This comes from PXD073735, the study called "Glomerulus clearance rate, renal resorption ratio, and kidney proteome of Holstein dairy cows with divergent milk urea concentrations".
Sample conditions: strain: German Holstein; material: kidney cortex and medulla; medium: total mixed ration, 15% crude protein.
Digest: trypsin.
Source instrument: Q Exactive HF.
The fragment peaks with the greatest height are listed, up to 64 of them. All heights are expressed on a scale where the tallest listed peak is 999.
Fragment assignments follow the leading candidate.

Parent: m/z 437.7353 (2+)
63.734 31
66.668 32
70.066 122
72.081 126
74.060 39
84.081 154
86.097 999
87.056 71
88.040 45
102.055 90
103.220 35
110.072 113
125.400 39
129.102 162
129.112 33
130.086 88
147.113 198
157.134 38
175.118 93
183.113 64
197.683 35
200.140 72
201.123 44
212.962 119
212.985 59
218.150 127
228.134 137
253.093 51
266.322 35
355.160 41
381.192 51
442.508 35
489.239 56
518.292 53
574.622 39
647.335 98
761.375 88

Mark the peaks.
147.113 -> y1 +K, 218.150 -> y2 +A, 518.292 -> y5 +NSV, 647.335 -> y6 +E, 761.375 -> y7 +N, 381.192 -> y7^2+, 228.134 -> b2 +LN, 129.102 -> y1-18, 130.086 -> y1-17, 201.123 -> y2-17, 200.140 -> a2, 72.081 -> Imm-V, 84.081 -> Imm-K-17, 86.097 -> Imm-L/I, 87.056 -> Imm-N, 102.055 -> Imm-E

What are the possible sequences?
LNENSVAK
Conf.: secure, 99%
Could also be: none

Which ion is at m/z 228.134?
At m/z 228.134: b2, corresponding to the first 2 residues (LN), charge 1+.

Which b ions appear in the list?
b2.